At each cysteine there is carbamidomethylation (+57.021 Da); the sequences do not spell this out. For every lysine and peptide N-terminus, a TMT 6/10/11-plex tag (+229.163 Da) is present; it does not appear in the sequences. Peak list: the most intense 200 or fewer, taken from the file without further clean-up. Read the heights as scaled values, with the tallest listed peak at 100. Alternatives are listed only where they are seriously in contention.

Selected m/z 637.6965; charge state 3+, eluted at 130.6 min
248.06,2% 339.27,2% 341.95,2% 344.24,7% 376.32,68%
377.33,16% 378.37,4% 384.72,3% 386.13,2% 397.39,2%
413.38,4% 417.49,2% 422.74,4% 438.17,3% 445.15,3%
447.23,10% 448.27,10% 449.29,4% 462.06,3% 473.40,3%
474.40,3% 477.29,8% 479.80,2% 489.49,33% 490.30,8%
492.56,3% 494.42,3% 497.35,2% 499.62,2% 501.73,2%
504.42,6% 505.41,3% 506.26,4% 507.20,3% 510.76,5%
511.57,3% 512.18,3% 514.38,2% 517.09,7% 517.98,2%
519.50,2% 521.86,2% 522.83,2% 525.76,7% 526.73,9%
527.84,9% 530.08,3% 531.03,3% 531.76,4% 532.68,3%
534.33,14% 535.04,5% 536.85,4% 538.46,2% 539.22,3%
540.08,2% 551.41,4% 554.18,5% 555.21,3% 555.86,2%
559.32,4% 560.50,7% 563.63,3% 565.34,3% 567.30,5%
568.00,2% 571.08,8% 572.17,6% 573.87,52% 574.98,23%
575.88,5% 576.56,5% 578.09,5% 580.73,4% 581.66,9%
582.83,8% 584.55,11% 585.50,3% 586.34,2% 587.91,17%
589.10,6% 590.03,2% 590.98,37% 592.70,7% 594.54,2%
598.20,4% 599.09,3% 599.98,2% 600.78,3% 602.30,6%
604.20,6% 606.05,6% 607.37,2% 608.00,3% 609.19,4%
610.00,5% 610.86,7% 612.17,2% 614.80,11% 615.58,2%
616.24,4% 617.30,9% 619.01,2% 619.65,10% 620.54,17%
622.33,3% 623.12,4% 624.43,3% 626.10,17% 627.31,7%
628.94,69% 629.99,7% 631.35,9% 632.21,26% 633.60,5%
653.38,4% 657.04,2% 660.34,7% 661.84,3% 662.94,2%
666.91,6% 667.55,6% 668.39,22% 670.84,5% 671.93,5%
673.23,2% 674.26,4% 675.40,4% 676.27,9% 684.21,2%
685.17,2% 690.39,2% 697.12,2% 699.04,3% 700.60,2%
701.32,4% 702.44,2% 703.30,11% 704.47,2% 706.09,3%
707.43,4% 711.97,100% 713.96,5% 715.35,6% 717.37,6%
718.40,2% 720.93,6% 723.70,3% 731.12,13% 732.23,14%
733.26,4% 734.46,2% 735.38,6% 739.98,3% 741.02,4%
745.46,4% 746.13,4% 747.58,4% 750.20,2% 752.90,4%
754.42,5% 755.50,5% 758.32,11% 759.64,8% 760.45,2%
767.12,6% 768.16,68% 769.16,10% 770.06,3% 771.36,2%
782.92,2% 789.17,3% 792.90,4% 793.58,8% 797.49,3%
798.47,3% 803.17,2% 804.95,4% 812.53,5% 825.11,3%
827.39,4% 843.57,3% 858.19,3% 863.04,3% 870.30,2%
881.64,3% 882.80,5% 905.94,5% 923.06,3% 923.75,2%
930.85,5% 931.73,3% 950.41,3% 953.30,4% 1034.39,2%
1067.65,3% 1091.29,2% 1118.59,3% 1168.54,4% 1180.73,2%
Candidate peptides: {"FLDAYNNLGNALK": 0.99}
Modified residues: only the fixed ones
Elemental formula: C82[13C]8H141N19[15N]2O24
Calculated mass: 1910.0667 Da
Precursor error: +0.5 ppm
Share of listed intensity explained: 19%
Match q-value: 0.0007
Organism: Paratrimastix pyriformis
Precursor neutral mass: 1910.068 Da
Residues the ladder does not order: L2-N6
Peaks accounted for:
m/z 376.32: y1
m/z 768.16: y12 2+
m/z 590.98: b8 2+
m/z 489.49: y2
m/z 534.33: b7 2+
m/z 619.65: b9 2+
m/z 676.27: b4 or b10 2+
m/z 477.29: b6 2+
m/z 560.50: y3
m/z 1067.65: b7
m/z 1180.73: b8

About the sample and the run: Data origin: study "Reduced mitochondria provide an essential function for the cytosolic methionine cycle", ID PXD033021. Organism: Paratrimastix pyriformis. The sample: material: cells; tmt channels: differential centrifugation subcellular fractions (LOPIT). Proteolysis: trypsin. Spectra were acquired by CID fragmentation; the instrument was Orbitrap Fusion. Fragment masses are of low resolution, good to about 0.5 m/z.